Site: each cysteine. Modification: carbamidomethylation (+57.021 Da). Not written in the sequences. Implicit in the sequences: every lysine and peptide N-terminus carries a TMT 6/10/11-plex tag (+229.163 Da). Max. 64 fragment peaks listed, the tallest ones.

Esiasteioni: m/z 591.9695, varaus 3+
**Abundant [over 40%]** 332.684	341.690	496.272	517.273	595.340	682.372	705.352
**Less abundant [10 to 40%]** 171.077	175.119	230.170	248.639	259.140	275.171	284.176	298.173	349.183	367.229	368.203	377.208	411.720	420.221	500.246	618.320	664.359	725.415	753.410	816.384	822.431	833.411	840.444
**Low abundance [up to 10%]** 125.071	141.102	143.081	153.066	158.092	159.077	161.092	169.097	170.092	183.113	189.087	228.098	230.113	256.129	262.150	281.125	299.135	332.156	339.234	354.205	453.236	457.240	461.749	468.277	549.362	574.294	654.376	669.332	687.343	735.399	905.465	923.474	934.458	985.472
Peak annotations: y1 = 175.119, y2 = 262.150, y3 = 349.183, y4 = 420.221, y5 = 517.273, y5^2+ = 259.140, y6 = 618.320, y7 = 705.352, y8 = 833.411, y9 = 934.458, b1 = 367.229, b2 = 496.272, b2^2+ = 248.639, b3 = 595.340, b3^2+ = 298.173, b4 = 682.372, b4^2+ = 341.690, b5 = 753.410, b5^2+ = 377.208, b6 = 840.444, y1-NH3 = 158.092, y3-NH3 = 332.156, y5-NH3 = 500.246, y7-H2O = 687.343, y8-NH3 = 816.384, b4-H2O = 664.359, b4-H2O^2+ = 332.684, b5-H2O = 735.399, b5-H2O^2+ = 368.203, b6-H2O = 822.431, b6-H2O^2+ = 411.720, b7-H2O = 923.474, b11-NH3^2+ = 669.332, a1 = 339.234, a2 = 468.277, a4 = 654.376, a5 = 725.415, PA-CO internal = 141.102, SA internal = 159.077, ST-CO internal = 161.092, PA internal = 169.097, ST-H2O internal = 171.077, ST internal = 189.087, TQ internal = 230.113, PAS internal = 256.129, whole tag = 230.170
Sequences that fit:
#1 HEVSASTQSTPASSR (confidence 99%)
Intensity explained: 88%
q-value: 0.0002
Neutral mass: 1772.887 Da
Order not fixed by the main ion series: none

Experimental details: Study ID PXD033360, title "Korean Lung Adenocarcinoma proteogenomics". Sample species: Homo sapiens. Recorded for this sample: material: lung tissue; clinical group: never-smoker lung adenocarcinoma without EGFR or ALK alteration; extract: tryptic peptides, high-pH reversed-phase fraction, global proteome; fraction: 16. Proteins were digested with trypsin. Recorded with HCD fragmentation (instrument: Q Exactive).